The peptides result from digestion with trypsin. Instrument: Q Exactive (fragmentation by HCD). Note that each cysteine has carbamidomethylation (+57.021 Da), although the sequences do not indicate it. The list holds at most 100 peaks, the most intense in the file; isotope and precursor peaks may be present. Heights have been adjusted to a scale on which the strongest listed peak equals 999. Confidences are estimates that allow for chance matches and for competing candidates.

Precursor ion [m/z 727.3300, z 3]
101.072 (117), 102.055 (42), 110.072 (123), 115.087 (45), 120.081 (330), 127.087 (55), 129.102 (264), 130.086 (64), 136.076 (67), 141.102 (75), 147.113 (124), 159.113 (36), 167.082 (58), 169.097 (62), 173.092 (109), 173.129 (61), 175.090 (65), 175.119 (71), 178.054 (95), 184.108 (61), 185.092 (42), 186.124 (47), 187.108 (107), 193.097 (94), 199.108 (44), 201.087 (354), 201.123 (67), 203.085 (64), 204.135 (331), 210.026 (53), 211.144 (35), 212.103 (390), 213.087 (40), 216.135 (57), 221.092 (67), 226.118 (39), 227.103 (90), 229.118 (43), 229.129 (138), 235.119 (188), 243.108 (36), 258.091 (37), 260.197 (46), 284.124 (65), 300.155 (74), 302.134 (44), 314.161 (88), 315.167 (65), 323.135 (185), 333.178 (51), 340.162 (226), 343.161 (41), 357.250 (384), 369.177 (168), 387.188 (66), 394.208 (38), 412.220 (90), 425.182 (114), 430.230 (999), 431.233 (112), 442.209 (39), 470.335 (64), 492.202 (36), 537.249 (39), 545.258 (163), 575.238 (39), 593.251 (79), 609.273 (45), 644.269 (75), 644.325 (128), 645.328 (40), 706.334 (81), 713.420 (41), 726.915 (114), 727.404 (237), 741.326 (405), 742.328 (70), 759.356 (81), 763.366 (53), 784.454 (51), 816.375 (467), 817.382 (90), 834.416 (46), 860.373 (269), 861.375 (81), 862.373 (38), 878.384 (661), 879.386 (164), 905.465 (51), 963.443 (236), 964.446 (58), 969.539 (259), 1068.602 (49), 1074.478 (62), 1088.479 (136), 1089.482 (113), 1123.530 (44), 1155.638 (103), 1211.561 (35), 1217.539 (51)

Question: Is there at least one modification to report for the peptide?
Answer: No.

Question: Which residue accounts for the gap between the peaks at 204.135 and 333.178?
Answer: Measured gap 129.043 versus residue mass 129.043: a match to glutamate (E).

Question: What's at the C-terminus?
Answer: Lysine [K].

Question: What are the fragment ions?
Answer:
147.113  y1 +K
204.135  y2 +G
333.178  y3 +E
430.230  y4 +P
545.258  y5 +D
644.325  y6 +V
759.356  y7 +D
816.375  y8 +G
963.443  y9 +F
235.119  b2 +HP
492.202  b4 +PC
593.251  b5 +T
706.334  b6 +L
878.384  b8 +GD
1217.539  b11 +PNQ
609.273  b11^2+
129.102  y1-18
130.086  y1-17
186.124  y2-18
187.108  y2-17
315.167  y3-18
412.220  y4-18
1074.478  y10-17
537.249  y10-18^2+
314.161  b3-18
575.238  b5-18
860.373  b8-18
184.108  internal PN-28
185.092  internal DP-28
199.108  internal PE-28
212.103  internal PN
213.087  internal DP
227.103  internal PE
243.108  internal NQ
258.091  internal PC
284.124  internal PEG
340.162  internal PNQ
644.269  internal PCTLGD
101.072  imm(Q)
102.055  imm(E)
110.072  imm(H)
120.081  imm(F)
431.233  y4 13C
645.328  y6 13C
817.382  y8 13C
861.375  b8-18 13C
862.373  b8-18 13C2
879.386  b8 13C
964.446  y9 13C

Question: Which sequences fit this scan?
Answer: HPPCTLGDPNQFGDVDPEGK
Confidence in the match: confident, 99%
Probable second peptide in the scan: AEVSVGQANEIPLK/2 at m/z 727.90, with b2 201.087, y2 260.197, b3 300.155, y3 357.250, b4 387.188, y4 470.335, y6 713.420, y7 784.454, y9 969.539, y10 1068.602, y11 1155.638